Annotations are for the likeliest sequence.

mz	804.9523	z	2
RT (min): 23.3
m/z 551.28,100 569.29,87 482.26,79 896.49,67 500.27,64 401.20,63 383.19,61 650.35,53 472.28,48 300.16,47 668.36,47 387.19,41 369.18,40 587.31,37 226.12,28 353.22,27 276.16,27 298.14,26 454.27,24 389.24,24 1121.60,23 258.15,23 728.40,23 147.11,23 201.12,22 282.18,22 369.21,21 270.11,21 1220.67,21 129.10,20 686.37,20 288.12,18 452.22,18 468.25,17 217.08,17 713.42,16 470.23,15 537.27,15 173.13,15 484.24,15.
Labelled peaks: y1+ at 147.11, y2+ at 276.16, y3+ at 389.24, y6+ at 713.42, b6+ at 728.40, b8+ at 896.49, b10+ at 1121.60, b11+ at 1220.67, y1-H2O+ at 129.10, y2-H2O+ at 258.15
Best match: TRVIEEPAPQVIEK (high)
Modified residues: none
Molecular formula: C71H121N19O23
Backbone bonds with an ion: 6 of 13
Neutral mass: 1607.890 Da
Order taken from the database: T1-E6, P7-A8, P9-Q10

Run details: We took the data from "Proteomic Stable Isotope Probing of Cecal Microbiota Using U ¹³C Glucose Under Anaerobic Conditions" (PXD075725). The sample: organism: mouse cecal microbiota; treatment: 100% U-13C glucose labelling; medium: deoxygenated M9 medium with 0.3 g/L sodium thioglycolate; setting: anaerobic incubation. Enzyme: trypsin. Run on Orbitrap Fusion Lumos, fragmented with HCD.